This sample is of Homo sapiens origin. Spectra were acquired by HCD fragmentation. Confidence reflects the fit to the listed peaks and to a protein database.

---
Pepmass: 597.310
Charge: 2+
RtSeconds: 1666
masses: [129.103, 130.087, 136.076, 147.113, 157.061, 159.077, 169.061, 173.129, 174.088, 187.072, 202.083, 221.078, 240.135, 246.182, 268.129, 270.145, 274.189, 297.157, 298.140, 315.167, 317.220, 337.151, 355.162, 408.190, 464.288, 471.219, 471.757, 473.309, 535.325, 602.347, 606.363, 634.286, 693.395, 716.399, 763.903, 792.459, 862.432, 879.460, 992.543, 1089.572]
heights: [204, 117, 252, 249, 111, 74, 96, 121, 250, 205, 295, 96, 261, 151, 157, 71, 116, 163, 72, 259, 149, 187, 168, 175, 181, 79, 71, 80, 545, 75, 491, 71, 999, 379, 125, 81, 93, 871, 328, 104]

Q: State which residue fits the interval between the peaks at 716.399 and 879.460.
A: The spacing comes out at 163.061. That corresponds to tyrosine (Y), residue mass 163.063.

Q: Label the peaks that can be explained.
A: 129.103 -> y1-H2O; 130.087 -> y1-NH3; 136.076 -> imm. Y; 147.113 -> y1; 174.088 -> a2; 202.083 -> b2; 246.182 -> y2; 297.157 -> b3-H2O; 298.140 -> b3-NH3; 315.167 -> b3; 471.219 -> internal-NENL; 473.309 -> y4; 602.347 -> y5; 716.399 -> y6; 862.432 -> y7-NH3; 879.460 -> y7; 992.543 -> y8

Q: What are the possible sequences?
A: NSLYNENLVK
Match probability: 99%
Competing matches: none

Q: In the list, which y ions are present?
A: y1, y2, y4, y5, y6, y7 and y8.

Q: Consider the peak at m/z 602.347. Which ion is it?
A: m/z 602.347 is due to y5, that is, the last 5 residues (ENLVK), charge 1+.

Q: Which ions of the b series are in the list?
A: b2 and b3.